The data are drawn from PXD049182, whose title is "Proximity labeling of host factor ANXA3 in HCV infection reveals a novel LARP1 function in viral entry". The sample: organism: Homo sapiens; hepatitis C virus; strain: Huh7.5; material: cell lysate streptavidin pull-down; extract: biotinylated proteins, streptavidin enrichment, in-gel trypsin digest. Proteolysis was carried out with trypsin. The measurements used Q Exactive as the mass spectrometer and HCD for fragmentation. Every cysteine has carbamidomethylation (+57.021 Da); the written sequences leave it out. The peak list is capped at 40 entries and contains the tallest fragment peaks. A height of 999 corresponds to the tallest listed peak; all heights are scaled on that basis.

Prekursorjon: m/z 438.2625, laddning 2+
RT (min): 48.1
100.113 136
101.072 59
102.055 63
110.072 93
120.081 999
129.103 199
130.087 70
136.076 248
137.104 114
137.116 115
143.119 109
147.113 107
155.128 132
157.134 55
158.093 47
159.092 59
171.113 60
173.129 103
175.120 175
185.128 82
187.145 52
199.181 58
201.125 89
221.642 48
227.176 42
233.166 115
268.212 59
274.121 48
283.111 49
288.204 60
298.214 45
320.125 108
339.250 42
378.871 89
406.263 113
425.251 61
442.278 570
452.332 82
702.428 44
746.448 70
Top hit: M(ox)YLLALK(+8)
Certainty: 80%
Labelled peaks:
mz,ion
136.076,immonium Y
137.116,y1-H2O
155.128,y1
268.212,y2
283.111,a2
339.250,y3
406.263,precursor-CH4SO++
452.332,y4